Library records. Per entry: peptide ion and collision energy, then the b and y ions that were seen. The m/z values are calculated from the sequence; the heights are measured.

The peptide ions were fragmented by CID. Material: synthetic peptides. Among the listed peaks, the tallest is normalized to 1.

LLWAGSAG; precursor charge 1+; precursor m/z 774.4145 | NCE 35
<pre>
699.382 [1.00] b7
628.345 [0.43] b6
548.246 [0.31] y6
484.292 [0.24] b4
541.313 [0.18] b5
661.330 [0.11] y7
362.167 [0.10] y5
413.255 [0.08] b3
227.175 [0.02] b2
291.130 [0.02] y4
</pre>

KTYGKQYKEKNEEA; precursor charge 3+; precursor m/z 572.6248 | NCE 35
<pre>
794.386 [1.00] y13²⁺
743.862 [0.32] y12²⁺
749.388 [0.13] b12²⁺
499.277 [0.06] b8²⁺
719.321 [0.06] y6
662.331 [0.05] y11²⁺
813.910 [0.05] b13²⁺
684.867 [0.04] b11²⁺
627.846 [0.03] b10²⁺
505.743 [0.02] y8²⁺
578.330 [0.02] b5
590.278 [0.02] y5
847.416 [0.02] y7
563.798 [0.01] b9²⁺
869.452 [0.01] b7
1010.479 [0.01] y8
</pre>

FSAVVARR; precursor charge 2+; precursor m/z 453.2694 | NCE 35
<pre>
175.119 [1.00] y1
731.420 [0.97] b7
501.326 [0.64] y4
336.219 [0.61] y6²⁺
379.735 [0.55] y7²⁺
402.257 [0.39] y3
306.145 [0.36] b3
235.108 [0.27] b2
405.213 [0.27] b4
600.394 [0.24] y5
300.701 [0.21] y5²⁺
671.431 [0.15] y6
251.166 [0.12] y4²⁺
331.220 [0.09] y2
504.282 [0.09] b5
758.463 [0.06] y7
</pre>

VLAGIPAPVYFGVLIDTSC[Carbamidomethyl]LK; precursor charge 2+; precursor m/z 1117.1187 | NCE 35
<pre>
1779.935 [1.00] y16
890.471 [0.39] y16²⁺
1611.845 [0.22] y14
454.302 [0.16] b5
949.502 [0.11] y8
1415.724 [0.11] y12
723.334 [0.09] y6
1252.661 [0.09] y11
1011.042 [0.08] y19²⁺
1105.592 [0.08] y10
806.426 [0.07] y14²⁺
836.418 [0.07] y7
975.524 [0.07] y18²⁺
341.218 [0.04] b4
608.307 [0.04] y5
622.392 [0.04] b7
947.013 [0.03] y17²⁺
1284.735 [0.03] b13
507.260 [0.02] y4
818.513 [0.02] b9
1048.571 [0.02] y9
1397.819 [0.02] b14
1510.903 [0.02] b15
1682.882 [0.02] y15
981.577 [0.01] b10
1625.930 [0.01] b16
</pre>

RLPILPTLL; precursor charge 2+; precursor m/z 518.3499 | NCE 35
<pre>
443.286 [1.00] y4
452.803 [0.61] b8²⁺
593.413 [0.50] b5
791.514 [0.07] b7
904.598 [0.07] b8
480.329 [0.05] b4
556.370 [0.05] y5
396.261 [0.04] b7²⁺
245.186 [0.03] y2
766.507 [0.02] y7
270.192 [0.01] b2
</pre>

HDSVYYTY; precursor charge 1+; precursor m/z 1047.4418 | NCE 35
<pre>
866.368 [1.00] b7
765.320 [0.75] b6
602.257 [0.38] b5
439.194 [0.15] b4
795.356 [0.04] y6
340.125 [0.02] b3
446.192 [0.02] y3
</pre>

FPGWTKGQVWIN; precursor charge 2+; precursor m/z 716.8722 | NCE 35
<pre>
650.846 [1.00] b11²⁺
594.303 [0.41] b10²⁺
1001.520 [0.33] b9
1187.600 [0.24] b10
643.338 [0.22] y11²⁺
1188.616 [0.15] y10
659.351 [0.11] y5
945.515 [0.11] y8
488.229 [0.09] b4
902.452 [0.08] b8
246.145 [0.07] y2
432.224 [0.07] y3
589.277 [0.07] b5
302.150 [0.04] b3
245.128 [0.03] b2
501.264 [0.03] b9²⁺
531.293 [0.03] y4
566.301 [0.03] y9²⁺
844.468 [0.03] y7
1300.684 [0.03] b11
774.393 [0.02] b7
1131.595 [0.02] y9
</pre>